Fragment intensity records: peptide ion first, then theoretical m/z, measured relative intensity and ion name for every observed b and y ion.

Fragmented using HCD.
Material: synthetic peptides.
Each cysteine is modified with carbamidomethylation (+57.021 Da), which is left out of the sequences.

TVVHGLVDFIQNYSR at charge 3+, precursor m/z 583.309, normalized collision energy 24
<pre>
    m/z 175.119 intensité 0.03 <y1>
    m/z 201.123 intensité 0.04 <b2>
    m/z 262.151 intensité 0.08 <y2>
    m/z 334.162 intensité 0.10 <y5++>
    m/z 390.704 intensité 0.09 <y6++>
    m/z 411.229 intensité 0.07 <b8++>
    m/z 425.214 intensité 0.11 <y3>
    m/z 437.251 intensité 0.02 <b4>
    m/z 464.238 intensité 0.03 <y7++>
    m/z 484.764 intensité 0.14 <b9++>
    m/z 494.272 intensité 0.01 <b5>
    m/z 539.257 intensité 0.47 <y4>
    m/z 541.306 intensité 0.04 <b10++>
    m/z 605.335 intensité 0.01 <b11++>
    m/z 607.356 intensité 0.07 <b6>
    m/z 662.356 intensité 0.02 <b12++>
    m/z 667.316 intensité 1.00 <y5>
    m/z 706.425 intensité 0.08 <b7>
    m/z 743.888 intensité 0.01 <b13++>
    m/z 774.402 intensité 0.02 <y13++>
    m/z 780.400 intensité 0.13 <y6>
    m/z 821.452 intensité 0.32 <b8>
    m/z 927.468 intensité 0.03 <y7>
    m/z 968.520 intensité 0.73 <b9>
    m/z 1042.495 intensité 0.03 <y8>
    m/z 1081.604 intensité 0.14 <b10>
</pre>

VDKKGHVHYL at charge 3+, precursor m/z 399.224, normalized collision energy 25
<pre>
    m/z 132.102 intensité 0.12 <y1>
    m/z 215.103 intensité 0.11 <b2>
    m/z 295.165 intensité 0.20 <y2>
    m/z 334.679 intensité 0.05 <y5++>
    m/z 427.238 intensité 0.06 <y7++>
    m/z 432.224 intensité 0.06 <y3>
    m/z 451.254 intensité 0.58 <b8++>
    m/z 491.285 intensité 0.44 <y8++>
    m/z 532.785 intensité 0.34 <b9++>
    m/z 548.799 intensité 1.00 <y9++>
    m/z 665.373 intensité 0.05 <b6>
    m/z 725.373 intensité 0.11 <y6>
    m/z 853.468 intensité 0.07 <y7>
</pre>

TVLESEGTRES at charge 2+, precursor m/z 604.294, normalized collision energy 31
<pre>
    m/z 201.123 intensité 0.55 <b2>
    m/z 314.207 intensité 0.11 <b3>
    m/z 391.194 intensité 0.03 <y3>
    m/z 443.250 intensité 0.05 <b4>
    m/z 492.241 intensité 0.03 <y4>
    m/z 504.236 intensité 0.04 <y9++>
    m/z 549.263 intensité 0.23 <y5>
    m/z 678.305 intensité 0.15 <y6>
    m/z 765.337 intensité 0.73 <y7>
    m/z 894.380 intensité 0.58 <y8>
    m/z 973.495 intensité 0.02 <b9>
    m/z 1007.464 intensité 1.00 <y9>
    m/z 1106.532 intensité 0.01 <y10>
</pre>

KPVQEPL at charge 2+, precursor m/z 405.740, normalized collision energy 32
<pre>
    m/z 132.102 intensité 0.08 <y1>
    m/z 226.155 intensité 0.14 <b2>
    m/z 227.145 intensité 0.03 <b4++>
    m/z 229.155 intensité 1.00 <y2>
    m/z 325.223 intensité 0.19 <b3>
    m/z 340.192 intensité 0.02 <b6++>
    m/z 453.282 intensité 0.15 <b4>
    m/z 582.325 intensité 0.83 <b5>
    m/z 679.377 intensité 0.05 <b6>
</pre>